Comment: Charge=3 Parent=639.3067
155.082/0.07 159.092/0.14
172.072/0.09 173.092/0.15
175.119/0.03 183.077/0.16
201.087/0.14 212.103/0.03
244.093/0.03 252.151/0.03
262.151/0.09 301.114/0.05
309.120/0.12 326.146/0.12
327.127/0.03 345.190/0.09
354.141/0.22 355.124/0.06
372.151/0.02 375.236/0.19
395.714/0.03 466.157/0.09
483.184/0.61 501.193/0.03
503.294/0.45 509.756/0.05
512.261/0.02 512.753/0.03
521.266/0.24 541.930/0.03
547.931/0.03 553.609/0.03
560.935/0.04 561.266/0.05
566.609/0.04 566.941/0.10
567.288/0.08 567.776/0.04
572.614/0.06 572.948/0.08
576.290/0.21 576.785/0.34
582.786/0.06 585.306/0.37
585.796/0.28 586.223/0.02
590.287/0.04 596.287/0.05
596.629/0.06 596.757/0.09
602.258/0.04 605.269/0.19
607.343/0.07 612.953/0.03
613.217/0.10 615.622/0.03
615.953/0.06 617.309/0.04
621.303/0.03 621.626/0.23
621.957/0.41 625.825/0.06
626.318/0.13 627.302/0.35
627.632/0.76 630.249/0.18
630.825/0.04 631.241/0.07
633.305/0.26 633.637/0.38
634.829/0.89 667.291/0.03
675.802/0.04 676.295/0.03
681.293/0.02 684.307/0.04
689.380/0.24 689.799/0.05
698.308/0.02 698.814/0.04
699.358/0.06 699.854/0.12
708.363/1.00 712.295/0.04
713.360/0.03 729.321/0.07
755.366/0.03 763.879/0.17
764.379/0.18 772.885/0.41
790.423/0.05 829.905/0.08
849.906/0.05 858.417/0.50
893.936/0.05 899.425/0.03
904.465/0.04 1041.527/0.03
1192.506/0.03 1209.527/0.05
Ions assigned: y1 +R at 175.12; y2 +S at 262.15; y3 +L at 375.24; y4 +Q at 503.29; y4^2 at 252.15; y5 +W at 689.38; y5^2 at 345.19; y6 +T at 790.42; y6^2 at 395.71; y7 +N at 904.47; y8 +H at 1041.53; y8^2 at 521.27; y10^2 +VQ at 634.83; y11^2 +F at 708.36; y12^2 +E at 772.89; y13^2 +N at 829.91; y13^3 at 553.61; y14^2 +G at 858.42; y14^3 at 572.61; y15^2 +A at 893.94; b2 +EA at 201.09; b4 +GN at 372.15; b5 +E at 501.19; y8-H2O^2 at 512.26; y8-NH3^2 at 512.75; y9-H2O^2 at 576.29; y9-NH3^2 at 576.79; y10-H2O^2 at 625.83; y10-NH3^2 at 626.32; y11-H2O^2 at 699.36; y11-NH3^2 at 699.85; y12-H2O^2 at 763.88; y12-NH3^2 at 764.38; y14-NH3^2 at 849.91; b2-H2O at 183.08; b4-H2O at 354.14; b4-NH3 at 355.12; b5-H2O at 483.18; b6-H2O at 630.25; b6-NH3 at 631.24; b7-H2O at 729.32; b11-H2O at 1209.53; b11-H2O^2 at 605.27; b12-H2O^2 at 698.31; a2 at 173.09; prec-H2O^3 at 633.31; prec-NH3^3 at 633.64; internal GN at 172.07; internal NE at 244.09; internal GNE at 301.11; imm W at 159.09; y14^3 13C at 572.95; b12-H2O^2 13C at 698.81
Suggested sequence: EAGNEFVQHNTWQLSR (very strong)
Molecular formula: C83H122N26O27 | Matched intensity: 67% | Cleavages seen: 14 of 15 | Residues the ladder does not order: V7-Q8

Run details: Sample details: run type: standard. MS2 fragmentation method: HCD. Sample: chemically synthesised peptides.